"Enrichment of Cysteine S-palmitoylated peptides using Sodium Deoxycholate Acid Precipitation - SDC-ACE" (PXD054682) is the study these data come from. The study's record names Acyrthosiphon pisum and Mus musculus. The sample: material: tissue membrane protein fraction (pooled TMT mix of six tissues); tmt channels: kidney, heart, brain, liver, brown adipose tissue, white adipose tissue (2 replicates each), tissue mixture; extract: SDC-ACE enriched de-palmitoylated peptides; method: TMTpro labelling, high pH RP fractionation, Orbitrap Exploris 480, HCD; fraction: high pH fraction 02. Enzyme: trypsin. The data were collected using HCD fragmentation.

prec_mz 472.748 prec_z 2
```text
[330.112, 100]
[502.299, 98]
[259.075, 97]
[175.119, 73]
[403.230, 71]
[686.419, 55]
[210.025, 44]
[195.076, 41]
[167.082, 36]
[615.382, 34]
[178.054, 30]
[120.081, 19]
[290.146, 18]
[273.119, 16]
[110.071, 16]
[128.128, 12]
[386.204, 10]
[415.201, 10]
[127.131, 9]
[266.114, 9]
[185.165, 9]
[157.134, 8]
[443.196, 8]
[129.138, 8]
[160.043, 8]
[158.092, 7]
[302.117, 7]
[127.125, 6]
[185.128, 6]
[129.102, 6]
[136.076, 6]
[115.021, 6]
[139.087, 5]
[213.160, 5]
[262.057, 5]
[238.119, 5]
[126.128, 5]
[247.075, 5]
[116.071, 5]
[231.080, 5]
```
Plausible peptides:
* (pyro)-QM(ox)ALVLDR	almost certain, 99%
PTMs: cyclisation to pyroglutamate on the N-terminus and oxidation on M2 | Calculated monoisotopic mass: 943.4797 Da | Explained intensity: 75% | Bond coverage: 6 of 7 | Observed mass: 943.481 Da | Residues the ladder does not order: Q1-M2
Fragment ions:
330.112	b3
502.299	y4
259.075	b2
175.119	y1
403.230	y3
686.419	y6
195.076	b2-CH4SO
615.382	y5
290.146	y2
273.119	y2-NH3
386.204	y3-NH3
415.201	a4
266.114	b3-CH4SO
185.165	internal LV-CO
157.134	internal AL-CO
443.196	b4
158.092	y1-NH3
302.117	a3
185.128	internal AL
213.160	internal LV
231.080	a2